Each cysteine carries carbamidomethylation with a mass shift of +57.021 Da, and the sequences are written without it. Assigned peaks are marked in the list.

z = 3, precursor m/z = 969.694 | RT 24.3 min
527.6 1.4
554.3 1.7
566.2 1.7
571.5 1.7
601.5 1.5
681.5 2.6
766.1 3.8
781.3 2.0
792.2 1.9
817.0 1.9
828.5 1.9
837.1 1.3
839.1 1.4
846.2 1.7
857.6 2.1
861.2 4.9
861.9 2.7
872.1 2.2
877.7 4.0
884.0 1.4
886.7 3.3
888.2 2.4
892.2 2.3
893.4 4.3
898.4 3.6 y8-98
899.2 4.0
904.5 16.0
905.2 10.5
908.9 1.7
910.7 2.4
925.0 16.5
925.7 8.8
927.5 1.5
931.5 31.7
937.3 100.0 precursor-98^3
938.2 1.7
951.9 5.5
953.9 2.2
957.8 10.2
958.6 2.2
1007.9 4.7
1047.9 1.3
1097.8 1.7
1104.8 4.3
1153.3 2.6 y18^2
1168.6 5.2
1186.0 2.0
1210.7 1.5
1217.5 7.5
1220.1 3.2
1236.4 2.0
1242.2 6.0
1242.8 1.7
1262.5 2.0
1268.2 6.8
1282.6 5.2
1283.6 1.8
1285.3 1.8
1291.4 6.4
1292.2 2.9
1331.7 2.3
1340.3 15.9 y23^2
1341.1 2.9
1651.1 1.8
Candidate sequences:
- VEGSTGANCQEES(+79.97)EES(+79.97)GEES(+79.97)PAKKK (70%)
- anything else (30%)

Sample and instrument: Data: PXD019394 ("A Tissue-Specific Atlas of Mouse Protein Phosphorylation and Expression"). Sample source (organism): Mus musculus. Digestion: trypsin. Setup: LTQ Orbitrap, CID. The fragment scans are low resolution (about ±0.5 m/z).